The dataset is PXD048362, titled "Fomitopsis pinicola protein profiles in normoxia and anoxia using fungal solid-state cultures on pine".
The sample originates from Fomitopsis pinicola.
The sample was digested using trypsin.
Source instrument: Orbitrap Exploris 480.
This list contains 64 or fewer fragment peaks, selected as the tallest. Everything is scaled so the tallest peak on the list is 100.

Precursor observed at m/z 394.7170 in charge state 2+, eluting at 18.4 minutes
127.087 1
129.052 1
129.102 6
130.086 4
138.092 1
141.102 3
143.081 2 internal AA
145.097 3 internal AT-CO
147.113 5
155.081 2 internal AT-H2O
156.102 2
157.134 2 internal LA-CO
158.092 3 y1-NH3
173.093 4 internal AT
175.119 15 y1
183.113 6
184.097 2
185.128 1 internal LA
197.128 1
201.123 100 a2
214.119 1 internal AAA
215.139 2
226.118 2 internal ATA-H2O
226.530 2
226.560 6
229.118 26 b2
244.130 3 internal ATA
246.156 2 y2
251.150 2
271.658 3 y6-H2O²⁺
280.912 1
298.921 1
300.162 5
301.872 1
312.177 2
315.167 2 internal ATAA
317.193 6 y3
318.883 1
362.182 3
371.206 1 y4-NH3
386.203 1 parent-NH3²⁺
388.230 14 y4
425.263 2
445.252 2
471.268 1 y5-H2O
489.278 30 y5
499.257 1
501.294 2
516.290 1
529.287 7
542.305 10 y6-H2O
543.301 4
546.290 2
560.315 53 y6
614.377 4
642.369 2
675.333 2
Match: DLATAAAR (secure)
PTMs: none | Chemical formula: C32H57N11O12 | Calculated mass: 787.4188 Da | Precursor error: +0.8 ppm | Matched intensity: 76% | Bond coverage: 6 of 7 | Residues whose order the peaks leave open: D1-L2